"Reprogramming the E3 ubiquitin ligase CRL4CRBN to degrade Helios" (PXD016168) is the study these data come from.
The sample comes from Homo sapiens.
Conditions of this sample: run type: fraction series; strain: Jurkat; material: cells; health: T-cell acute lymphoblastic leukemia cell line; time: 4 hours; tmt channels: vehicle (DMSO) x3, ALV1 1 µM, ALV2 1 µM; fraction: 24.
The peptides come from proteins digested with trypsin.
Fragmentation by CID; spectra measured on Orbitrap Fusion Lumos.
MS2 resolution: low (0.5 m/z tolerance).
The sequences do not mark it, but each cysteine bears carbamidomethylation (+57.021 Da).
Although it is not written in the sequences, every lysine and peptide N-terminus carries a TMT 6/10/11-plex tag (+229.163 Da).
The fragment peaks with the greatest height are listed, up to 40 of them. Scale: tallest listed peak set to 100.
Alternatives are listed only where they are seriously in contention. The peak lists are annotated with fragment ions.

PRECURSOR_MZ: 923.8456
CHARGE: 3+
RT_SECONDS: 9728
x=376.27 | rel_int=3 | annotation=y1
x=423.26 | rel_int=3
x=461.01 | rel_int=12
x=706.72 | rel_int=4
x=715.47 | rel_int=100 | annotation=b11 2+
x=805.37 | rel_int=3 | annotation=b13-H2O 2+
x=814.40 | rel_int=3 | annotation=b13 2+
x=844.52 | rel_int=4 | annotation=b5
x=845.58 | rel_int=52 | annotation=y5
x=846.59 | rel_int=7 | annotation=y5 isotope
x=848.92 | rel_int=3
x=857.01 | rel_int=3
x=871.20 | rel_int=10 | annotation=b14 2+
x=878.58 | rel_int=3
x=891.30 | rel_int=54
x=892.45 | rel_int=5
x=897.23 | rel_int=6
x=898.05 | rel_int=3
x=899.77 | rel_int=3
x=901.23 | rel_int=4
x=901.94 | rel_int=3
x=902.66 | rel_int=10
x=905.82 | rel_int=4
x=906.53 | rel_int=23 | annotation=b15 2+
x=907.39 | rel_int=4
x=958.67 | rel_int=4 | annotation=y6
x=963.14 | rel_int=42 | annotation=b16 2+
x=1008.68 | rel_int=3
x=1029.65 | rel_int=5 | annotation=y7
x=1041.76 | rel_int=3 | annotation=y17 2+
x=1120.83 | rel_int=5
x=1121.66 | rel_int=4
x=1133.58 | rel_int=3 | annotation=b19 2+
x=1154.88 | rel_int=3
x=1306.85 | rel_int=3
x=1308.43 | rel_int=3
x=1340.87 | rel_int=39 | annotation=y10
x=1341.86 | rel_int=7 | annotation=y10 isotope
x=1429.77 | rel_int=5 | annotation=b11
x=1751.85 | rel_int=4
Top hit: SLEERENAGVDPTLAIPMIQK
P(correct): 0.90
Mods: only the fixed ones
Theoretical neutral mass: 2768.5148 Da
Precursor error: +0.1 ppm
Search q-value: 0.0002
Observed mass: 2768.515 Da
Residues the ladder does not order: S1-E4, E6-D11, P12-T13, P17-I19